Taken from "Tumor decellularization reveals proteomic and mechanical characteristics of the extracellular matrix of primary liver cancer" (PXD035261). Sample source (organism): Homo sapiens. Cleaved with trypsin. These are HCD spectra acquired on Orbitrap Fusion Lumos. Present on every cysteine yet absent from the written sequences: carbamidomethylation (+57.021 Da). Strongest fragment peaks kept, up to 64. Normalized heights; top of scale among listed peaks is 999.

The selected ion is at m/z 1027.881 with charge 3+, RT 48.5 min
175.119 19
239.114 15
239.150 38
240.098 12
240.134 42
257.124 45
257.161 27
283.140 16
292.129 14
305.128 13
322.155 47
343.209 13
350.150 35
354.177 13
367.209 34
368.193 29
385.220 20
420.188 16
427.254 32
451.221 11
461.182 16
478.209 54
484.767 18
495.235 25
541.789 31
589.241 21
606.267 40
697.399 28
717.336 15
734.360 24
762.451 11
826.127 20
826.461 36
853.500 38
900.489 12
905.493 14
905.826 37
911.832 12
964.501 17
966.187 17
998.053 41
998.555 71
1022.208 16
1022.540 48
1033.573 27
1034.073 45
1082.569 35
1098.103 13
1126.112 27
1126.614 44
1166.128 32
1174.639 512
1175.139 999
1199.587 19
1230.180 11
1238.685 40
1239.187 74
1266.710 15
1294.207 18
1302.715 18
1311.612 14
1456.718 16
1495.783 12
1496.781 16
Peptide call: WYQQKPGQAPVLVIYGKNNRPSGIPDR
Probability: 90%
Modified residues: none | Monoisotopic mass: 3080.6308 Da | Intensity explained: 78% | Bonds covered: 9 of 26 | From protein: Immunoglobulin lambda variable 3-19 (IGLV3-19, P01714) | Location: 53-79 | Species: Homo sapiens | Peptide ends: one end was not made by the enzyme | Order taken from the database: W1-Y2, G7-Q8, P10-V13, I14-D26
Interpreted peaks:
175.119 19 y1
239.114 15 unknown
239.150 38 unknown
240.098 12 unknown
240.134 42 unknown
257.124 45 int(GQA)
257.161 27 unknown
283.140 16 int(PGQ)
292.129 14 unknown
305.128 13 unknown
322.155 47 a2
343.209 13 unknown
350.150 35 b2
354.177 13 int(PGQA)
367.209 34 unknown
368.193 29 unknown
385.220 20 int(QQK)
420.188 16 int(YQQ)
427.254 32 unknown
451.221 11 unknown
461.182 16 b3-NH3
478.209 54 b3
484.767 18 unknown
495.235 25 unknown
541.789 31 unknown
589.241 21 b4-NH3
606.267 40 b4
697.399 28 unknown
717.336 15 b5-NH3
734.360 24 b5
762.451 11 unknown
826.127 20 unknown
826.461 36 unknown
853.500 38 unknown
900.489 12 unknown
905.493 14 unknown
905.826 37 unknown
911.832 12 unknown
964.501 17 unknown
966.187 17 unknown
998.053 41 y18^2+
998.555 71 y18^2+ M+1
1022.208 16 prec-NH3^3+
1022.540 48 prec-NH3^3+ M+1
1033.573 27 y19^2+
1034.073 45 y19^2+ M+1
1082.569 35 unknown
1098.103 13 unknown
1126.112 27 y21^2+
1126.614 44 y21^2+ M+1
1166.128 32 y22-NH3^2+
1174.639 512 y22^2+
1175.139 999 y22^2+ M+1
1199.587 19 unknown
1230.180 11 y23-NH3^2+
1238.685 40 y23^2+
1239.187 74 y23^2+ M+1
1266.710 15 unknown
1294.207 18 y24-NH3^2+
1302.715 18 y24^2+
1311.612 14 unknown
1456.718 16 y13-NH3
1495.783 12 b13
1496.781 16 b13 M+1